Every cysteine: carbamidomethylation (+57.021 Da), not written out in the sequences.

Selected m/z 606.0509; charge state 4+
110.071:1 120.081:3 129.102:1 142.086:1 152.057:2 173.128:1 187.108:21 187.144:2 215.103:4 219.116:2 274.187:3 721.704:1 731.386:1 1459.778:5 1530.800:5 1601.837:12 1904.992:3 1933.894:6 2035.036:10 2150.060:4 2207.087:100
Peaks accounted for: y2+ +VR at 274.187, y17+ at 2035.036, y18+ +D at 2150.060, y19+ +G at 2207.087, b2+ +DV at 215.103, a2+ at 187.108
Candidates:
  DVGDMQLYRIEVGRDDGVEVR 0.60
  something else 0.40

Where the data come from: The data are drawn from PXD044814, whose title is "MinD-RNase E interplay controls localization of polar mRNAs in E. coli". This one is from Escherichia coli. The sample: strain: chi1488 (minicell-producing); material: minicells (cell poles); extract: anti-GFP pull-down of MS2-GFP-bound RNA, on-bead tryptic digest. The peptides result from digestion with trypsin. The mass spectrometer used for acquisition was Q Exactive Plus. The software merged each recognised isotope cluster into one peak at charge 1.